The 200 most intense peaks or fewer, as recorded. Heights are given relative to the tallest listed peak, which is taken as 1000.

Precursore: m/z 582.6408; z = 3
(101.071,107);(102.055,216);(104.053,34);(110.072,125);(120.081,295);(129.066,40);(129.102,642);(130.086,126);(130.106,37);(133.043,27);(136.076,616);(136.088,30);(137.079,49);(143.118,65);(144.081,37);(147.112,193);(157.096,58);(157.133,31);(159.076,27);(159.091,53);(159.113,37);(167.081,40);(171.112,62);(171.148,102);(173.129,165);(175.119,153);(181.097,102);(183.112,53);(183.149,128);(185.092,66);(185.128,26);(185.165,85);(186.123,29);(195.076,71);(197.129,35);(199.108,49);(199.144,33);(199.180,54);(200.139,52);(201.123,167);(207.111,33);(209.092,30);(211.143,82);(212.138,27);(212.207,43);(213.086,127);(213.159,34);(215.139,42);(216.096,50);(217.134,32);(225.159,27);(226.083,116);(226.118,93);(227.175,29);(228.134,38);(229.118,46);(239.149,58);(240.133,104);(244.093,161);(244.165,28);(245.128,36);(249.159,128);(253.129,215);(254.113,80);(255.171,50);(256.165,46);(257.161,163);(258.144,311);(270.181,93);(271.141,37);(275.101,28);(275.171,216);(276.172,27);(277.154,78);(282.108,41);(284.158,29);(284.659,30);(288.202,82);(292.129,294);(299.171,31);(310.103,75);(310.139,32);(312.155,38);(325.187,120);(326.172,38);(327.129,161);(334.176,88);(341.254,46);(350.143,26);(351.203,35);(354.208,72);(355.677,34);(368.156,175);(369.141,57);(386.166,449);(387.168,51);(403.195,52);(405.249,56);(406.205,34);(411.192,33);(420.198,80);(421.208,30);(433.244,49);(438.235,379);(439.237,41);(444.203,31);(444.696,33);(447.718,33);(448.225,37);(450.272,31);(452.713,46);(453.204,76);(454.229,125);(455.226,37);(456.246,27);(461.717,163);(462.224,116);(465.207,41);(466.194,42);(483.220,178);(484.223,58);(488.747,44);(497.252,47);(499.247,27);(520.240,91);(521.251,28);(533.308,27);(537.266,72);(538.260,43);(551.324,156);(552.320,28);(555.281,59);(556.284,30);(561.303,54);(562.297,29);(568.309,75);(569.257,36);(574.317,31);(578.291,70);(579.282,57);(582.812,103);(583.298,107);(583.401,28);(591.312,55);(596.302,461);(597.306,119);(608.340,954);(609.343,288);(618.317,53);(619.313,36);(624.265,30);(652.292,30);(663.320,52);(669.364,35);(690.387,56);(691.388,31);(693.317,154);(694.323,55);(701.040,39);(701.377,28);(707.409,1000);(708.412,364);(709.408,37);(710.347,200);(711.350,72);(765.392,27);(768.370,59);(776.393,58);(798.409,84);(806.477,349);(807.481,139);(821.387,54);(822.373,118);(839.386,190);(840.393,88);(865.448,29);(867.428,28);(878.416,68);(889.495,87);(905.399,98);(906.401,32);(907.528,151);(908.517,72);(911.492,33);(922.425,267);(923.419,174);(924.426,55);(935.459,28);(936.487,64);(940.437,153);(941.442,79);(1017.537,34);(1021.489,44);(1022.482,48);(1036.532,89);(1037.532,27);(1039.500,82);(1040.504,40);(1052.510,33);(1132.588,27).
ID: [Formyl]-NKDPLNETVVGLYQK
Confidence in the match: moderate, 80%
Alternatives: n/a
Observed mass: 1744.901 Da
Peak annotations: 101.071 -> immonium Q; 102.055 -> immonium E; 129.102 -> y1-H2O; 130.086 -> y1-NH3; 130.106 -> y1-H2O 13C; 136.076 -> b2^2; 143.118 -> internal GL-CO; 147.112 -> y1; 157.096 -> internal VG; 171.112 -> internal GL; 171.148 -> internal VV-CO; 173.129 -> internal TV-CO; 183.112 -> internal TV-H2O; 183.149 -> internal PL-CO; 185.092 -> internal DP-CO; 199.144 -> internal VV; 200.139 -> internal LN-CO; 201.123 -> internal TV; 211.143 -> internal PL; 213.086 -> internal DP; 216.096 -> internal NE-CO; 226.083 -> internal NE-H2O; 228.134 -> internal LN; 244.093 -> internal NE; 249.159 -> internal LY-CO; 253.129 -> b2-H2O; 254.113 -> b2-NH3; 256.165 -> internal VVG; 257.161 -> y2-H2O; 258.144 -> y2-NH3; 270.181 -> internal VGL; 271.141 -> b2; 275.171 -> y2; 276.172 -> y2 13C; 277.154 -> internal LY; 292.129 -> internal YQ; 325.187 -> internal PLN; 326.172 -> internal DPL; 334.176 -> internal GLY; 354.208 -> y6^2; 355.677 -> b6^2; 368.156 -> b3-H2O; 369.141 -> b3-NH3; 386.166 -> b3; 387.168 -> b3 13C; 411.192 -> b7-H2O^2; 420.198 -> b7^2; 421.208 -> y3-NH3; 433.244 -> internal VGLY; 438.235 -> y3; 439.237 -> y3 13C; 454.229 -> internal PLNE; 455.226 -> a4; 461.717 -> b8-H2O^2; 465.207 -> b4-H2O; 466.194 -> b4-NH3; 483.220 -> b4; 484.223 -> b4 13C; 533.308 -> y4-H2O; 551.324 -> y4; 555.281 -> internal PLNET; 556.284 -> internal PLNET 13C; 568.309 -> a5; 578.291 -> b5-H2O; 579.282 -> b5-NH3; 591.312 -> y5-NH3; 596.302 -> b5; 597.306 -> b5 13C; 608.340 -> y5; 609.343 -> y5 13C; 690.387 -> y6-NH3; 691.388 -> y6-NH3 13C; 693.317 -> b6-NH3; 694.323 -> b6-NH3 13C; 707.409 -> y6; 708.412 -> y6 13C; 710.347 -> b6; 711.350 -> b6 13C; 806.477 -> y7; 807.481 -> y7 13C; 839.386 -> b7; 840.393 -> b7 13C; 907.528 -> y8; 922.425 -> b8-H2O; 940.437 -> b8; 941.442 -> b8 13C; 1021.489 -> b9-H2O; 1022.482 -> b9-NH3; 1039.500 -> b9; 1040.504 -> b9 13C

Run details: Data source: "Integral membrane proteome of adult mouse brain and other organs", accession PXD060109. The sample comes from Mus musculus. Sample conditions: genotype: wild type; material: skeletal muscle; extract: integral membrane fraction (carbonate-extracted); time: adult. Enzyme: trypsin.